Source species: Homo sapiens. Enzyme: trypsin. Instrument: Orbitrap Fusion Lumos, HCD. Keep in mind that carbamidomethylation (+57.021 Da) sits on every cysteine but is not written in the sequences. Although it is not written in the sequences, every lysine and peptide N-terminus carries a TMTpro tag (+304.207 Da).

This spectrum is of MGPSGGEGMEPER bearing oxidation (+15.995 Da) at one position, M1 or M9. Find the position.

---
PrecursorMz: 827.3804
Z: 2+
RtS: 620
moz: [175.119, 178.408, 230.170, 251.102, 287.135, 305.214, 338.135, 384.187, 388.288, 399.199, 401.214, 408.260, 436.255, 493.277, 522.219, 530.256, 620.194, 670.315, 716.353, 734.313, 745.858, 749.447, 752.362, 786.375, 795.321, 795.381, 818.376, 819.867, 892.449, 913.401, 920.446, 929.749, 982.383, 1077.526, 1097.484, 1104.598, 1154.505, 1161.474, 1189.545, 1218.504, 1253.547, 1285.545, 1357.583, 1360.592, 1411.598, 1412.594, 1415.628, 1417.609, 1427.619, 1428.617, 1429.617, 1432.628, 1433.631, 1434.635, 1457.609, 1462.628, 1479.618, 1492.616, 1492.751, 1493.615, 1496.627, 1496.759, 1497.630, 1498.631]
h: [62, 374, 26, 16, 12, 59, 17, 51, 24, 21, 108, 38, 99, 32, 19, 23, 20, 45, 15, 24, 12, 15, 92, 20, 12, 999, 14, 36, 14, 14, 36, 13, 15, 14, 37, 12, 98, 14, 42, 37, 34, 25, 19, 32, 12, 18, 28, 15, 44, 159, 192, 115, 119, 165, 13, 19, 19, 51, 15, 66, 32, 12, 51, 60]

Site: M9. Peptide: MGPSGGEGM[+15.9949]EPER. Judged by b1 at 436.255, b7 at 920.446 and y12 at 1218.504, the fit is to M9 and not to M1.

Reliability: confident
Assigned peaks:
mz,ion
175.12,y1
287.14,y2-NH3
305.21,intact tag
384.19,y3-NH3
401.21,y3
408.26,a1
436.26,b1
493.28,b2
530.26,y4
670.32,y6-CH4SO
734.31,y6
795.38,prec-CH4SO^2+
818.38,prec-H2O^2+
892.45,a7
913.40,y9-CH4SO
920.45,b7
1097.48,y11-CH4SO
1154.51,y12-CH4SO
1161.47,y11
1189.55,b10-CH4SO
1218.50,y12
1253.55,b10